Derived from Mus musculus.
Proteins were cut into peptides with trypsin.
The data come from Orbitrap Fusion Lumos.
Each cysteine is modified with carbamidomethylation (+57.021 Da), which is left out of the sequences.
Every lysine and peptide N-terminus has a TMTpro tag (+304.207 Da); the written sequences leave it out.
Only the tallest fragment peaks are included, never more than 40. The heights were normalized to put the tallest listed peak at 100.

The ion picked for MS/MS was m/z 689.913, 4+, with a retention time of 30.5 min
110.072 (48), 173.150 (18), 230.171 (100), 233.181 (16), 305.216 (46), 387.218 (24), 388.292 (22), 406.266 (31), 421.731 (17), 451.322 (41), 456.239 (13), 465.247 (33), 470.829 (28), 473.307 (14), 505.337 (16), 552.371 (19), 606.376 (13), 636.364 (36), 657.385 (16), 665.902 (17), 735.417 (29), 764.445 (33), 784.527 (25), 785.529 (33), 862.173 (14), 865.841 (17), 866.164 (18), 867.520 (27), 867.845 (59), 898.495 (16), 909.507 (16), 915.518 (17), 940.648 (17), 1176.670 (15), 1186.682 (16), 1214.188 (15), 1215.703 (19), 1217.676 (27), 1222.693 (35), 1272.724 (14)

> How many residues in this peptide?
A total of 13 residues.

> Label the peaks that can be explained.
mz,ion
451.322,y1+
940.648,y3+
470.829,y3++
657.385,y6++
406.266,b1+
505.337,b2+
606.376,b3+
735.417,b4+
898.495,b5+
665.902,b6++
305.216,cleaved tag

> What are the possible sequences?
TVTEYKIEEDGKK
Est. probability: 99%

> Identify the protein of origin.
Eukaryotic translation initiation factor 3 subunit G (Eif3g, Q9Z1D1), residues 66 to 78.

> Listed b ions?
b1, b2, b3, b4, b5 and b6.

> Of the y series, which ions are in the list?
y1, y3 and y6.

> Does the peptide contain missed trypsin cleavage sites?
It contains 2, located after K6 and K12.